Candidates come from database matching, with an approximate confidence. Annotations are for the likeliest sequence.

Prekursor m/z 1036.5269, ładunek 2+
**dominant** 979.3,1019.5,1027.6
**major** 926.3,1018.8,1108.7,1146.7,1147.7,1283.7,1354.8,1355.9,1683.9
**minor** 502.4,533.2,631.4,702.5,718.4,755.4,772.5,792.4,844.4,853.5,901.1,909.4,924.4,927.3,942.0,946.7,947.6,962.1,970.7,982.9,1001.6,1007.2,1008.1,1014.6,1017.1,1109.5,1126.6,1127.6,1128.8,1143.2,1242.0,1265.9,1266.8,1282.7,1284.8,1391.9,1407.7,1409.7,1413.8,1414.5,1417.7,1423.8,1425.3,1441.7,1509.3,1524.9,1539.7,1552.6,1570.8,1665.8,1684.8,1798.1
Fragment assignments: y(5) at 502.4; b(5) at 533.2; y(6) at 631.4; b(7) at 718.4; b(8)-17 at 772.5; y(17)^2 at 901.1; b(9)-17 at 909.4; b(9) at 926.3; b(9) iso1 at 927.3; y(9) at 946.7; y(9) iso1 at 947.6; y(19)^2 at 979.3; b(11)-18 at 1108.7; b(11) at 1126.6; y(11) at 1146.7; y(11) iso1 at 1147.7; y(12)-17 at 1266.8; y(12) at 1283.7; y(12) iso1 at 1284.8; y(13) at 1354.8; y(13) iso1 at 1355.9; b(14)-18 at 1423.8; b(14) at 1441.7; y(15) at 1539.7; b(15) at 1570.8; b(16)-18 at 1665.8; b(16) at 1683.9; b(16) iso1 at 1684.8; b(17) at 1798.1
Sequence: DGVNFNAAHTVTTIEINAGK (0.99)
Mods: none; Theoretical neutral mass: 2071.0334 Da; Error: +2.8 ppm; Bonds covered: 11 of 19; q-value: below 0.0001; Measured neutral mass: 2071.039 Da; Residues the ladder does not order: G2-V3, N4-F5, N6-A7, T10-V11, T12-I14, A18-K20

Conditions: The study covers Bathymodiolus thermophilus and Bathymodiolus azoricus. The proteins were cleaved with trypsin. MS2 resolution: low (0.5 m/z tolerance).